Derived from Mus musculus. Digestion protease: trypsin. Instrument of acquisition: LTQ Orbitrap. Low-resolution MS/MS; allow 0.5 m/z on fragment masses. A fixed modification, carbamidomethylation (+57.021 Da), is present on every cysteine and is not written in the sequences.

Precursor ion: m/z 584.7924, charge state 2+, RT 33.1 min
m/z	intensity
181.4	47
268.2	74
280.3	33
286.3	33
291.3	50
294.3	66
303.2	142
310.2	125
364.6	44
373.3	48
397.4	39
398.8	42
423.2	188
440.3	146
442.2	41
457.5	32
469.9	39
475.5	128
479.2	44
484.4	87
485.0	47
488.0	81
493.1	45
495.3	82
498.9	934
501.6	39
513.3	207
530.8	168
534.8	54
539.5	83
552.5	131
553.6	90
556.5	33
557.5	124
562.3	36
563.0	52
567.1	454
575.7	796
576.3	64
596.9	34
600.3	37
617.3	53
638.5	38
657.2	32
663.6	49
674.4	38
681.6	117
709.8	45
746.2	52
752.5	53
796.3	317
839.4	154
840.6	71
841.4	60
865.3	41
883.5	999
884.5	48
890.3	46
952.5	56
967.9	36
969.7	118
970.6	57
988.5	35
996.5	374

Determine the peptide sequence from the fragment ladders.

Neutral precursor mass: 1167.570 Da, from m/z 584.7924 at charge 2+.

y ions, from the C-terminus, starting at water plus a proton (19.018):
y2 310.2: +291.2 = maybe C(+57.02) + M, or K/Q + Y; order not shown
y3 423.2: +113.0 = L/I
y4 552.5: +129.3 = E
y5 681.6: +129.1 = E
y6 796.3: +114.7 = D
y7 883.5: +87.2 = S
y8 996.5: +113.0 = L/I
From the end of the y ladder to the whole peptide (MH+): 172.1 = maybe A + T, or D + G; order not shown

b ladder (N-terminus first), start = proton (1.007):
b 286.3: +285.3 = maybe E + R, or V + W; order not shown
b 373.3: +87.0 = S
b 488.0: +114.7 = D
b 617.3: +129.3 = E
b 746.2: +128.9 = E
b 988.5: +242.3 = maybe E + L/I, or K/Q + N; order not shown
From the last b ion to the whole peptide (MH+ - H2O): 162.1 = a stretch of undetermined residues

The complement of y 310.2 lies 129.1 from b 988.5: E

Together the steps give <gap 172.1>LSDEELE<gap 162.1>, with each open stretch written as its mass. L stands for leucine or isoleucine, which have the same mass.

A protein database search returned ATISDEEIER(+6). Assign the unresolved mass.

172.1 Da is AT, whose residues add up to 172.085.
162.1 Da is R(+6), whose residues add up to 162.121.
Total: 1167.571 Da calculated, 1167.570 Da from the precursor.

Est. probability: 0.99
Assignments:
310.2: y2 +ER(+6)
423.2: y3 +I
552.5: y4 +E
681.6: y5 +E
796.3: y6 +D
883.5: y7 +S
996.5: y8 +I
498.9: y8^2+
286.3: b3 +ATI
373.3: b4 +S
488.0: b5 +D
617.3: b6 +E
746.2: b7 +E
988.5: b9 +IE
268.2: b3-H2O
575.7: prec-H2O^2+
884.5: y7 isotope